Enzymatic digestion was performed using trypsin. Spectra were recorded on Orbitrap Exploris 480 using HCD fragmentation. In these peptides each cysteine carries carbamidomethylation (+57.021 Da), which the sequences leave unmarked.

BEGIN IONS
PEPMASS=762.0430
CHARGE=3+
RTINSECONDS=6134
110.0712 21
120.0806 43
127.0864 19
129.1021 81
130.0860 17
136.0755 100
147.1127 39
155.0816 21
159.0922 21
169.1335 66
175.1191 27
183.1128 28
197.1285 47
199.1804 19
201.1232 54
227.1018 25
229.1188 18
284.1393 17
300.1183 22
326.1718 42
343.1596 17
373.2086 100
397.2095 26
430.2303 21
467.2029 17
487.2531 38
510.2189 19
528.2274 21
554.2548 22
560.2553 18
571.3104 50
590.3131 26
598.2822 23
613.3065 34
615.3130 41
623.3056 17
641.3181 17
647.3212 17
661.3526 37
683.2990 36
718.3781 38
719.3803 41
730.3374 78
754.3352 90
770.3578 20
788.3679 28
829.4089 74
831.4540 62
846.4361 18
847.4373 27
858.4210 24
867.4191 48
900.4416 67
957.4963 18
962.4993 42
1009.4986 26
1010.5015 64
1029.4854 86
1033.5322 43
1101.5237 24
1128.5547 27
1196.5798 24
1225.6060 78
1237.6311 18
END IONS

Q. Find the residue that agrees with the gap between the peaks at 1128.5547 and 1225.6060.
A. Measured gap 97.0513 versus residue mass 97.0528: a match to proline (P).

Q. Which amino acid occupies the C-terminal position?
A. Lysine, symbol K.

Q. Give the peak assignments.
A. 147.1127 y1 +K; 373.2086 y3 +PE; 430.2303 y4 +G; 487.2531 y5 +G; 615.3130 y6 +Q; 730.3374 y7 +D; 829.4089 y8 +V; 900.4416 y9 +A; 1029.4854 y10 +E; 1128.5547 y11 +V; 1225.6060 y12 +P; 613.3065 y12++; 229.1188 b2 +EV; 788.3679 b7; 129.1021 y1-H2O; 130.0860 y1-NH3; 598.2822 y6-NH3; 528.2274 b5-H2O; 641.3181 b6-H2O; 770.3578 b7-H2O; 1237.6311 b12-H2O; 201.1232 a2; 326.1718 int. PVE; 343.1596 int. VDQ; 397.2095 int. APVE

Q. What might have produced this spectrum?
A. EVSETLEISAPVEAVDQGGPEK 0.99
Further peaks fit a co-eluting peptide: IIKPTLTQESAAYIAEEYSR (3+, m/z 761.74): 175.1191 y1; 554.2548 y4; 683.2990 y5; 754.3352 y6; 867.4191 y7; 1101.5237 y9